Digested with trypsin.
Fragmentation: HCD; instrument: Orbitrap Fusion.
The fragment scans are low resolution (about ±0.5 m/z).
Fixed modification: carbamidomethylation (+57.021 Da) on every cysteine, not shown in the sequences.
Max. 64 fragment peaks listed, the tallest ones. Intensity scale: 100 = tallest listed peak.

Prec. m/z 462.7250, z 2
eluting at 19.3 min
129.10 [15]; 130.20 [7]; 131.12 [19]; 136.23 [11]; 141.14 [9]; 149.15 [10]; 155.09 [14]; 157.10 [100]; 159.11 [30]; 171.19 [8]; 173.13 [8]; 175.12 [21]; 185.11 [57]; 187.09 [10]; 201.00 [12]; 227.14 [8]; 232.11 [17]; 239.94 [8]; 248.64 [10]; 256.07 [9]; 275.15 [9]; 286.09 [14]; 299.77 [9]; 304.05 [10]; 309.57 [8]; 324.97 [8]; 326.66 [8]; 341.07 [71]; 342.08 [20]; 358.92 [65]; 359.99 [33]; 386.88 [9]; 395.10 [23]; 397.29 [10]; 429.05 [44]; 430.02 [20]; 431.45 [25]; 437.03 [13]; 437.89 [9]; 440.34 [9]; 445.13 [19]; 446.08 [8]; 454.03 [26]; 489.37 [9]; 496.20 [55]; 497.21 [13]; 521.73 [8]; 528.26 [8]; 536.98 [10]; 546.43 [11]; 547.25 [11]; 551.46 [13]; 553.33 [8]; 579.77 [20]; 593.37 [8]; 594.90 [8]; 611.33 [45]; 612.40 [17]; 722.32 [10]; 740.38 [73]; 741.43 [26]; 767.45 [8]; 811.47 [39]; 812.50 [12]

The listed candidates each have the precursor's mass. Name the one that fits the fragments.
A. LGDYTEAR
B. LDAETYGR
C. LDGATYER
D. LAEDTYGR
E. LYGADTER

Choice D, LAEDTYGR. Matched b and y ions per candidate: 4 for A, 8 for B, 4 for C, 10 for D and 4 for E.

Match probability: 99%
Assignments:
175.12 → y1
232.11 → y2
395.10 → y3
496.20 → y4
248.64 → y4²⁺
611.33 → y5
740.38 → y6
811.47 → y7
185.11 → b2
429.05 → b4
593.37 → y5-H2O
286.09 → a3
157.10 → a2 or y1-H2O
722.32 → y6-H2O or a7
454.03 → prec-H2O²⁺
136.23 → immonium Y
497.21 → y4 iso1
612.40 → y5 iso1
741.43 → y6 iso1
812.50 → y7 iso1